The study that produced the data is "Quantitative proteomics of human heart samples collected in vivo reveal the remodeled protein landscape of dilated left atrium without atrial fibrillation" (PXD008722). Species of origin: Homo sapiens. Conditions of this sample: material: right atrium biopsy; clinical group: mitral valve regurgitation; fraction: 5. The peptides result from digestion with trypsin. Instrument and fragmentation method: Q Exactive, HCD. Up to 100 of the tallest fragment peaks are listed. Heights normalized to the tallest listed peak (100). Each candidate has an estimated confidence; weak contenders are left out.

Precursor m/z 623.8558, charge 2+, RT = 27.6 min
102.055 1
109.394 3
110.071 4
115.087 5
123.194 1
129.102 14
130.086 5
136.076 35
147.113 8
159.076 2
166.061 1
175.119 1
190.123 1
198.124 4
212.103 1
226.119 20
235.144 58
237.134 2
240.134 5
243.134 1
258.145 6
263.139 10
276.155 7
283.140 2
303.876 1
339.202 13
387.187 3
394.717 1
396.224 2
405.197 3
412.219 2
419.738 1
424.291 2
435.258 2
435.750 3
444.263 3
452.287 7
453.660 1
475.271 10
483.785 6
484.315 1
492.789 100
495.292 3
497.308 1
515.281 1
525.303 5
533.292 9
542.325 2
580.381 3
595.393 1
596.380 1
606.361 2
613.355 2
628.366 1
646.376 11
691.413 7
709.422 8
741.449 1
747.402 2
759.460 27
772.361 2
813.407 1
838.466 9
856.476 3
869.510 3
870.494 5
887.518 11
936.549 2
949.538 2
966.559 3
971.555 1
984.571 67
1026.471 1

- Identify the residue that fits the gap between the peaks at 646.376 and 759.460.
  The gap amounts to 113.084; the matching residue is leucine or isoleucine (L/I) at residue mass 113.084.

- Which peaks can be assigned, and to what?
  147.113 y1, 276.155 y2, 405.197 y3, 533.292 y4, 646.376 y5, 759.460 y6, 887.518 y7, 444.263 y7++, 984.571 y8, 492.789 y8++, 542.325 y9++, 263.139 b2, 971.555 b8, 129.102 y1-H2O, 130.086 y1-NH3, 258.145 y2-H2O, 387.187 y3-H2O, 515.281 y4-H2O, 628.366 y5-H2O, 741.449 y6-H2O, 869.510 y7-H2O, 870.494 y7-NH3, 435.258 y7-H2O++, 435.750 y7-NH3++, 966.559 y8-H2O, 483.785 y8-H2O++, 235.144 a2, 198.124 int. PQ-CO, 226.119 int. PQ, 339.202 int. PQL, 452.287 int. PQLL, 484.315 int. LLKE, 580.381 int. PQLLK, 709.422 int. PQLLKE, 102.055 E immonium, 136.076 Y immonium

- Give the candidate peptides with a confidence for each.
  1. YVPQLLKEEK | 0.99

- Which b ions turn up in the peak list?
  b2 and b8.

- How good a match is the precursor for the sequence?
  Theoretical m/z 623.8557; mass error +0.1 ppm.

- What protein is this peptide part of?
  Ecto-ADP-ribosyltransferase 3 (ART3, Q13508), residues 51 to 60.

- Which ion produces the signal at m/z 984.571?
  At m/z 984.571 the ion is y8, which denotes the last 8 residues (PQLLKEEK), charge 1+.